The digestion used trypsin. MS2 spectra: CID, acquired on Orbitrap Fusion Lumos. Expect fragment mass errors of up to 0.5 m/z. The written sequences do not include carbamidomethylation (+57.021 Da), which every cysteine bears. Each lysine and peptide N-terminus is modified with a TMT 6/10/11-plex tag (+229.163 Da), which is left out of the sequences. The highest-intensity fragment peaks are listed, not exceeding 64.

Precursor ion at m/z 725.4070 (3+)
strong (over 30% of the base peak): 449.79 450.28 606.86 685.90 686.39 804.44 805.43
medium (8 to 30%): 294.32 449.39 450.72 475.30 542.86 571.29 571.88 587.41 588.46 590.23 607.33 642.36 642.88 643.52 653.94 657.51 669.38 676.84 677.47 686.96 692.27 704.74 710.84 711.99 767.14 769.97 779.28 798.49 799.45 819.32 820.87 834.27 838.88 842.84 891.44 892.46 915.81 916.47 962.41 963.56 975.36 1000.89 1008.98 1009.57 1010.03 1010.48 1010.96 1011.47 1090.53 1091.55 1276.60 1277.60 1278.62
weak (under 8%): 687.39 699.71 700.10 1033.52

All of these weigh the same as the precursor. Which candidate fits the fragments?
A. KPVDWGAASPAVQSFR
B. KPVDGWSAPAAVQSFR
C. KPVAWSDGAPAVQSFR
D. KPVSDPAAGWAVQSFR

Answer: A

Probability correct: 0.99
Marked peaks: 294.32 is b1^2, 449.79 is b4^2, 542.86 is b5^2, 571.29 is b6^2, 587.41 is b1, 606.86 is b7^2, 642.36 is b8^2, 685.90 is b9^2, 769.97 is b11^2, 804.44 is y7, 805.43 is y7 isotope, 819.32 is b12^2, 891.44 is y8, 962.41 is y9, 963.56 is y9 isotope, 1000.89 is b15^2, 1033.52 is y10, 1090.53 is y11, 1276.60 is y12, 1277.60 is y12 isotope